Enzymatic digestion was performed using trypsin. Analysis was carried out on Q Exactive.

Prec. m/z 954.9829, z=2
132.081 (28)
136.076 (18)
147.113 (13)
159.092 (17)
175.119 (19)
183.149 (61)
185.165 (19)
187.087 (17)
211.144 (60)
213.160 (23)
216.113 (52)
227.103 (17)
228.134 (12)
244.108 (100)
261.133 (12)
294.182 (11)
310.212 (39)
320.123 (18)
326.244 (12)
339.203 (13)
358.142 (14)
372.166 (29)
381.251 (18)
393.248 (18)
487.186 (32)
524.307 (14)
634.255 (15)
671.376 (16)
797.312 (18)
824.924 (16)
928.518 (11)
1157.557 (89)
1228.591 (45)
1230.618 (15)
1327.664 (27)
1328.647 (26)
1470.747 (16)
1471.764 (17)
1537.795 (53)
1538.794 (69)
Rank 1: GWQPIVAPEMEFYLTK
Probability: 99%
Other contenders: none found
Chemical formula: C91H133N19O24S; Calculated mass: 1907.9492 Da; Explained intensity: 79%; Bonds covered: 8 of 15; Precursor neutral mass: 1907.951 Da; Order not fixed by the main ion series: G1-W2, P4-I5, P8-E11, Y13-T15
Peaks accounted for: 147.113 y1 +K | 524.307 y4 +YLT | 671.376 y5 +F | 1157.557 y9 | 1228.591 y10 +A | 1327.664 y11 +V | 1537.795 y13 +PI | 244.108 b2 +GW | 372.166 b3 +Q | 824.924 y14-NH3 2+ | 216.113 a2 | 183.149 internal PI-CO | 185.165 internal IV-CO | 211.144 internal PI | 213.160 internal IV | 227.103 internal PE | 310.212 internal PIV | 339.203 internal QPI | 358.142 internal PEM | 381.251 internal PIVA | 487.186 internal PEME | 634.255 internal PEMEF | 797.312 internal PEMEFY | 136.076 imm(Y) | 159.092 imm(W) | 1538.794 y13 13C